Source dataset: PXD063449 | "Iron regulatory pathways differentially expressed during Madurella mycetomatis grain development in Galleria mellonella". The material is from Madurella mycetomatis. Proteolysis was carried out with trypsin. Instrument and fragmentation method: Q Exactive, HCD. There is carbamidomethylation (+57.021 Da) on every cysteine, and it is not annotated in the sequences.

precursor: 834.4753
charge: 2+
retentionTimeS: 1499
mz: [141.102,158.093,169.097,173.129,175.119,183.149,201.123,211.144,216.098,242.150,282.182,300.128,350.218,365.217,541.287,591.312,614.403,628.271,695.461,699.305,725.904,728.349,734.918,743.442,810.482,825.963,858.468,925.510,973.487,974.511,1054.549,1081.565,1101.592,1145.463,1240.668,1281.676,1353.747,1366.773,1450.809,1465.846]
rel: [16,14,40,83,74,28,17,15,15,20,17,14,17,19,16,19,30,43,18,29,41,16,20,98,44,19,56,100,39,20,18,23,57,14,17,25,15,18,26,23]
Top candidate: SIPIRKDDEVQIVR
Estimated probability: 0.99
Precursor error: -0.3 ppm
Backbone bonds with an ion: 8 of 13
Protein match: KOW domain-containing protein (MMYC01_202025, A0A175WEX7)
Protein positions: 51-64
Taxon: Madurella mycetomatis
Neutral mass: 1666.936 Da
Ion assignments: y(1) (175.12) | y(5) (614.40) | y(6) (743.44) | y(7) (858.47) | y(8) (973.49) | y(9) (1101.59) | b(2) (201.12) | b(6) (695.46) | b(7) (810.48) | b(8) (925.51) | b(9) (1054.55) | b(11) (1281.68) | y(1)-NH3 (158.09) | y(10)-NH3 (1240.67) | y(11)-NH3 (1353.75) | y(12)-NH3 (1450.81) | y(12)-NH3++ (725.90) | a(2) (173.13) | p-NH3++ (825.96) | int. IP-CO (183.15) | int. IP (211.14) | int. QI (242.15)